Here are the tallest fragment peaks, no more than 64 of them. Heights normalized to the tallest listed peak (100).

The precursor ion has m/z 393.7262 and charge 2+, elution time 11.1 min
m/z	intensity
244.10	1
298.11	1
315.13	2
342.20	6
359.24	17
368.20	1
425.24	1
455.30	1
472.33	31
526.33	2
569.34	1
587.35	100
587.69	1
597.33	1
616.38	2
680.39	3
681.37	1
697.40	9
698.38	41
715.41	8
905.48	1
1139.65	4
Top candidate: AQDILAR
ID confidence: secure
Modifications: none; Elemental formula: C33H59N11O11; Intensity explained: 93%; Bonds covered: 4 of 6; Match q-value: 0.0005; Protein match: Sodium/potassium-transporting ATPase subunit alpha-2 (Atp1a2, Q6PIE5); Location: 66-72; Neutral mass: 785.438 Da
Ions assigned:
359.24: y3
472.33: y4
587.35: y5
715.41: y6
315.13: b3
455.30: y4-17
569.34: y5-18
697.40: y6-18
698.38: y6-17
298.11: b3-17
244.10: internal-QD
342.20: internal-DIL

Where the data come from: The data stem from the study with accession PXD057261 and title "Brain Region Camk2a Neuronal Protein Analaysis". The origin of the sample is Mus musculus. Brain tissue sonicated in urea/SDS lysis buffer, lipid and nucleic acid removal, pre-clearing, enrichment of azide-labelled proteins on DBCO agarose beads, digestion, desalting; nanoElute C18 25 cm, 32 min gradient, timsTOF Pro DDA-PASEF. Experimental condition: extract: BONCAT-labelled protein enrichment (DBCO beads). The sample was digested using trypsin. Tandem mass spectra were obtained on timsTOF Pro.